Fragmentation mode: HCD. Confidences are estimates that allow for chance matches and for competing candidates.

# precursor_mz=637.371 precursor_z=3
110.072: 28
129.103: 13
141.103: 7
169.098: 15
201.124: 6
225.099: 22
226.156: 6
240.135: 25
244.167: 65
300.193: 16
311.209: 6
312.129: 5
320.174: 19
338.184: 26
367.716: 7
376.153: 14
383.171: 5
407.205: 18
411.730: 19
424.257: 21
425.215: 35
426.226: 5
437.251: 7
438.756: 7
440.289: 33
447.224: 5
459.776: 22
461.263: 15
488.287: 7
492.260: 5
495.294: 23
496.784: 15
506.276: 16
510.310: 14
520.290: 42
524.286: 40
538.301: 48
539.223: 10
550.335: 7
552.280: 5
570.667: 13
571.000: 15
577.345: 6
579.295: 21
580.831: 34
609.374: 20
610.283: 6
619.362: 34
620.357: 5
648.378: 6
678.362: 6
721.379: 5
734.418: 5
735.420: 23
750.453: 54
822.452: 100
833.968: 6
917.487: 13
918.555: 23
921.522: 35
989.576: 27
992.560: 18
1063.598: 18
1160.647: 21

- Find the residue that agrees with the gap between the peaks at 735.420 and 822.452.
  Observed 87.032, residue mass 87.032, matched to serine (S).

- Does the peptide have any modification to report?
  The answer is no.

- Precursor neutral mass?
  Subtract 1.00728 from the m/z and multiply the result by 3: 1909.091 Da.

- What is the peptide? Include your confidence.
  ISHSIVLPAAVSSAHPVPK
Confidence: 0.99

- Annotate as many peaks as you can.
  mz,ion
110.07,immonium H
129.10,y1-H2O
141.10,internal PA-CO
169.10,internal PA
201.12,b2
225.10,internal SH
226.16,y2-H2O
240.14,internal PAA
244.17,y2
300.19,internal SIV
312.13,internal SHS
320.17,b3-H2O
338.18,b3
383.17,internal SSAH
407.21,b4-H2O
411.73,y8²⁺
424.26,b8²⁺
425.22,b4
437.25,internal HSIV
440.29,y4
459.78,b9²⁺
461.26,y9²⁺
495.29,b10²⁺
496.78,y10²⁺
510.31,a5
520.29,b5-H2O
538.30,b5
570.67,y17³⁺
571.00,y17³⁺ 13C
577.35,y5
580.83,y12²⁺
619.36,b6-H2O
648.38,y6
735.42,y7
750.45,b7
822.45,y8
833.97,b17²⁺
918.56,b9
921.52,y9
989.58,b10
992.56,y10
1063.60,y11
1160.65,y12